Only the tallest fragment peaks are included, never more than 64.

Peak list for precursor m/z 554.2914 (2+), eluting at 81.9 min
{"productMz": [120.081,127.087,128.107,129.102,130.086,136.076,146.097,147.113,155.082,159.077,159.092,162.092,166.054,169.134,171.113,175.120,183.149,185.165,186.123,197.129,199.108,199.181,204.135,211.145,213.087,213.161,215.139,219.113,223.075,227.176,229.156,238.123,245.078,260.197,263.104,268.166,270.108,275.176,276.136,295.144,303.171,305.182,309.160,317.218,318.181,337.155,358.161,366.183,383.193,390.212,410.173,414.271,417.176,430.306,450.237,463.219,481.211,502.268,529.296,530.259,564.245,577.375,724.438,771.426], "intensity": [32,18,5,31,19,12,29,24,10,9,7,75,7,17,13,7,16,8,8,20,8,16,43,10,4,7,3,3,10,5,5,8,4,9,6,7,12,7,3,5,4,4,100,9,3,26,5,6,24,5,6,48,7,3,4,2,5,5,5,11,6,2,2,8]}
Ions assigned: 147.113: y1; 204.135: y2; 317.218: y3; 414.271: y4; 529.296: y5; 771.426: y7; 337.155: b2; 450.237: b3; 129.102: y1-H2O; 130.086: y1-NH3; 186.123: y2-H2O; 146.097: a1; 309.160: a2; 171.113: int. LG; 183.149: int. PL-CO; 211.145: int. PL; 213.087: int. DP; 245.078: int. ED; 268.166: int. PLG; 358.161: int. LED; 383.193: int. DPLG; 120.081: imm. F; 136.076: imm. Y
Candidate: [+26.0157]-FYLEDPLGK (confidence 85%)
Modifications: an acetaldehyde adduct on the N-terminus
Bond coverage: 7 of 8
From protein: Alpha-2-macroglobulin family protein (TDE_2137, Q73KT0)

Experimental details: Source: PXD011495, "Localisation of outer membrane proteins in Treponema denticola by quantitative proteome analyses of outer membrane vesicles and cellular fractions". Species sampled: Treponema denticola ATCC 35405. Sample details: strain: ATCC 35405. enzyme=trypsin. Instrument and fragmentation method: Q Exactive, HCD.